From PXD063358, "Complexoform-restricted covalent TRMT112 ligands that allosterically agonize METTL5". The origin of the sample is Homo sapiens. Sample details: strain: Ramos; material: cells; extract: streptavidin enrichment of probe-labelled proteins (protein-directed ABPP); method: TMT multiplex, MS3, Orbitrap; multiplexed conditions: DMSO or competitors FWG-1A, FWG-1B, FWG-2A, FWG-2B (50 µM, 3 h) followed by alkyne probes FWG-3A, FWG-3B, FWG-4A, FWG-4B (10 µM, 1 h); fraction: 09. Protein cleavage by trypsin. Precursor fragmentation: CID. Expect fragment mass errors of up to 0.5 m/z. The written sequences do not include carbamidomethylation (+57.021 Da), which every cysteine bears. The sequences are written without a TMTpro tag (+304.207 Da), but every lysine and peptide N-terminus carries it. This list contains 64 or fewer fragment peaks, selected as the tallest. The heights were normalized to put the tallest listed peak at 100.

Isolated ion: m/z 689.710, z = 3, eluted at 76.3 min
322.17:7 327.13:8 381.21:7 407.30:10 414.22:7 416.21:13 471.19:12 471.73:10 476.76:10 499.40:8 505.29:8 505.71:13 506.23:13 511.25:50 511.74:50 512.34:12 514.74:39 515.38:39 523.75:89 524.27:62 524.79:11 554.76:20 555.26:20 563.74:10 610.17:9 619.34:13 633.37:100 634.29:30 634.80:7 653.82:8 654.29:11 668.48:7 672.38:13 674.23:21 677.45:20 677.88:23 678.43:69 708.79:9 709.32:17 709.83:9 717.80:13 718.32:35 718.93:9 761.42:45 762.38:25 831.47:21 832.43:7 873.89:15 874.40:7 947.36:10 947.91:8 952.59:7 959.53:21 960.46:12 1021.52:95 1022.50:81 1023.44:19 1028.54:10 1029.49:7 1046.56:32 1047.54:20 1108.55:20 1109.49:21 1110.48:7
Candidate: TVQPTQSPYPTQLFR
Confidence: 99%
Elemental formula: C88[13C]7H148N22[15N]2O27; Calculated mass: 2066.1121 Da; Source protein: ETS-related transcription factor Elf-1 (ELF1, P32519); Residues: 370-384; Species: Homo sapiens; Neutral mass: 2066.108 Da
Explained peaks:
y2	322.17
y6²⁺	381.21
b2	505.29
y8²⁺	511.25
b7-H2O²⁺	514.74
b7²⁺	523.75
y9²⁺	555.26
b3	633.37
b3 isotope	634.29
b9²⁺	654.29
y12²⁺	718.32
y6	761.42
y6 isotope	762.38
b5 or y14²⁺	831.47
b6	959.53
b6 isotope	960.46
y8	1021.52
b7-H2O	1028.54
b7	1046.56
b7 isotope	1047.54
y9	1108.55